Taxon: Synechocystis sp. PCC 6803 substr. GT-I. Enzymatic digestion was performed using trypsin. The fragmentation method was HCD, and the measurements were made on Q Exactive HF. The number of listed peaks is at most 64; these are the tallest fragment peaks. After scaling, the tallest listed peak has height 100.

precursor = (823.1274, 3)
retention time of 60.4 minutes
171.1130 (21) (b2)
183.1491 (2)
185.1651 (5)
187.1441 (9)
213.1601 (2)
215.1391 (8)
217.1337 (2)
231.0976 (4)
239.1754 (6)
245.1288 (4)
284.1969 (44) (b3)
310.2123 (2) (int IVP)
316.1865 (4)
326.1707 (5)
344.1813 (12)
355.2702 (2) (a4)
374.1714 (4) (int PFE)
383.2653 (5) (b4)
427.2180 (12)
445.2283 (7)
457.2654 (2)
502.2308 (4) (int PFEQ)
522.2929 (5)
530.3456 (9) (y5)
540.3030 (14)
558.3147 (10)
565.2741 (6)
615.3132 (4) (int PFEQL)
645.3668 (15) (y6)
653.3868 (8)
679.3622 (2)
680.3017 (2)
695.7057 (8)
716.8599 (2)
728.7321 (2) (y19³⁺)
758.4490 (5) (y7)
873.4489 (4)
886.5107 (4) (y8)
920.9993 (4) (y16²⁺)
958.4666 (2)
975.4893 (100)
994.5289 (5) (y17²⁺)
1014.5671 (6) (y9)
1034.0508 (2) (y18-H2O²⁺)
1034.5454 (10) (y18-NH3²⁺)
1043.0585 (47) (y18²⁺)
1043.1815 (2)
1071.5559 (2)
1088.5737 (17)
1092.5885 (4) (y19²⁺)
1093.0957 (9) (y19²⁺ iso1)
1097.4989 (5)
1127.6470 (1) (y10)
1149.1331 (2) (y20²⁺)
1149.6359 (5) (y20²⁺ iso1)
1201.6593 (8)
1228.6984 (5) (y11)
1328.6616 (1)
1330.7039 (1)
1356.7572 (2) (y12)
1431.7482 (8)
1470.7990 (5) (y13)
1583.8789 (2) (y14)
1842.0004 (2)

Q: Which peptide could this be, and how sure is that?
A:
* AVIVPFEQLNQTLQQIN(deam)RLGGK	0.98